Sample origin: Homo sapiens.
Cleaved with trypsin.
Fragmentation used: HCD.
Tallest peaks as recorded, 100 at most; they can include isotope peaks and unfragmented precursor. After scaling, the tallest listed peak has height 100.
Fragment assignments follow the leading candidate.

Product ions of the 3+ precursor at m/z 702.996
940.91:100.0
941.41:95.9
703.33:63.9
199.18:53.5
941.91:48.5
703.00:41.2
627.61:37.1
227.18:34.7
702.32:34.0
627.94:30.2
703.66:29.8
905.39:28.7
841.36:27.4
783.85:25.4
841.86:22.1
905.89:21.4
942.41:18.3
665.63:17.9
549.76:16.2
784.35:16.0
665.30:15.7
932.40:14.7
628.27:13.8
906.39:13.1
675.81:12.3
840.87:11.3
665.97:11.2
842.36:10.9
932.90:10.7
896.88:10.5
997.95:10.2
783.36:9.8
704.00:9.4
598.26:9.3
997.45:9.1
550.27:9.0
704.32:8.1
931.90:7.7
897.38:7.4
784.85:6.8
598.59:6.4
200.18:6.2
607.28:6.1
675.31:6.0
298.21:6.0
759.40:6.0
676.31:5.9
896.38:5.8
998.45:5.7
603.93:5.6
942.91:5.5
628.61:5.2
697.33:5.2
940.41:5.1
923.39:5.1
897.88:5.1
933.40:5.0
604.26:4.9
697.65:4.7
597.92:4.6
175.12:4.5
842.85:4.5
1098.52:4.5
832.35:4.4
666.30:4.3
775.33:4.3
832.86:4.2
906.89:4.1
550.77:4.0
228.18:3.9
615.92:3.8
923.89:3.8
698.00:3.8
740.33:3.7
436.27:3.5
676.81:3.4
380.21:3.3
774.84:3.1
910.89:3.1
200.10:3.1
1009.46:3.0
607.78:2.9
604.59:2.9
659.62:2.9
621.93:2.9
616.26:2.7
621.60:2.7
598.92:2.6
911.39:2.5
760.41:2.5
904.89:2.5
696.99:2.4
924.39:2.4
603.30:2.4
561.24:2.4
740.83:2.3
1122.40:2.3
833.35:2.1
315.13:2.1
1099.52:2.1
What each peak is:
940.91  y15(2+)
941.41  y15(2+) iso1
703.33  prec(3+) iso1
199.18  a2
941.91  y15(2+) iso2
703.00  prec(3+)
627.61  y15(3+)
227.18  b2
627.94  y15(3+) iso1
703.66  prec(3+) iso2
905.39  y14(2+)
841.36  y13(2+)
783.85  y12(2+)
841.86  y13(2+) iso1
905.89  y14(2+) iso1
942.41  y15(2+) iso3
665.63  y16(3+) iso1
549.76  y8(2+)
784.35  y12(2+) iso1
665.30  y16(3+)
932.40  y15-NH3(2+)
628.27  y15(3+) iso2
906.39  y14(2+) iso2
675.81  y10(2+)
665.97  y16(3+) iso2
842.36  y13(2+) iso2
932.90  y15-NH3(2+) iso1
896.88  y14-NH3(2+)
997.95  y16(2+) iso1
704.00  prec(3+) iso3
997.45  y16(2+)
550.27  y8(2+) iso1
931.90  y15-H2O(2+)
897.38  y14-NH3(2+) iso1
784.85  y12(2+) iso2
200.18  a2 iso1
607.28  y9(2+)
298.21  b3
759.40  y5
676.31  y10(2+) iso1
896.38  y14-H2O(2+)
998.45  y16(2+) iso2
603.93  y14(3+)
628.61  y15(3+) iso3
697.33  prec-NH3(3+)
897.88  y14-NH3(2+) iso2
933.40  y15-NH3(2+) iso2
604.26  y14(3+) iso1
697.65  prec-NH3(3+) iso1
175.12  y1
842.85  y13(2+) iso3
1098.52  y8
832.35  y13-H2O(2+)
666.30  y16(3+) iso3
775.33  y12-NH3(2+)
832.86  y13-H2O(2+) iso1
906.89  y14(2+) iso3
550.77  y8(2+) iso2
228.18  b2 iso1
740.33  y11(2+)
676.81  y10(2+) iso2
380.21  y5(2+)
774.84  y12-H2O(2+)
200.10  AQ internal
1009.46  b9
604.59  y14(3+) iso2
760.41  y5 iso1
696.99  prec-H2O(3+)
603.30  y4
740.83  y11(2+) iso1
315.13  AQD internal
1099.52  y8 iso1
Peptide matches:
- LLAQDSEHN(deam)HSDRNWQR, 99%
Modifications: deamidation on N9 | Elemental formula: C87H131N31O31 | Monoisotopic mass: 2105.9627 Da | Share of listed intensity explained: 87% | Taxon: Homo sapiens